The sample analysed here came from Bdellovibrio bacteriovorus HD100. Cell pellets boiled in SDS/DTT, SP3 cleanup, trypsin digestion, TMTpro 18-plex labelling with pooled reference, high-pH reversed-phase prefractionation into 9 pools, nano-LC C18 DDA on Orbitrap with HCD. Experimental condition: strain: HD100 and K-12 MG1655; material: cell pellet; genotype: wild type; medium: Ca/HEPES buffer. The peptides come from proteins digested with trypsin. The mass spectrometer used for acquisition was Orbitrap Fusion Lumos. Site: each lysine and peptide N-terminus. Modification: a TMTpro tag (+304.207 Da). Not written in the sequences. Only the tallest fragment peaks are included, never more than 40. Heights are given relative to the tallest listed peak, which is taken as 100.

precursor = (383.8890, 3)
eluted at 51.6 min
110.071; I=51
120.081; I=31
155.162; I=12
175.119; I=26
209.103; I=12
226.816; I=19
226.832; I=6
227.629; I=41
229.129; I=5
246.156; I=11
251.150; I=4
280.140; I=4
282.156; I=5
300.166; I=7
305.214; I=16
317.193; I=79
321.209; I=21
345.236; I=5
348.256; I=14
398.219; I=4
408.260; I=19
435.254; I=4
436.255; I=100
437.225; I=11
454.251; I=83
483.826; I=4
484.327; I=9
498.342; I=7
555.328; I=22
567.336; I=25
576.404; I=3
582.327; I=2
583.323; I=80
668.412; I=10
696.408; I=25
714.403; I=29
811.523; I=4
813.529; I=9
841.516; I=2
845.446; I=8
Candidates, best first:
1) MFLHAAR (0.99)
Modified residues: only the fixed ones
Chemical formula: C46[13C]7H85N13[15N]2O11S
Precursor error: +0.2 ppm
Matched intensity: 84%
Bond coverage: 6 of 6
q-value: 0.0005
Protein match: Pseudouridine synthase Rlu family protein (Bd1323, Q6MND5)
Precursor neutral mass: 1148.645 Da
Annotated peaks:
y1	175.119
y2	246.156
y3	317.193
y4	454.251
y4++	227.629
y5	567.336
y6	714.403
b1	436.255
b2	583.323
b3	696.408
y2-NH3	229.129
y3-NH3	300.166
y4-NH3	437.225
a1	408.260
a2	555.328
a3	668.412
internal-HA	209.103
internal-LH	251.150
internal-HAA	280.140
internal-FLH	398.219
immonium H	110.071
immonium F	120.081
whole tag	305.214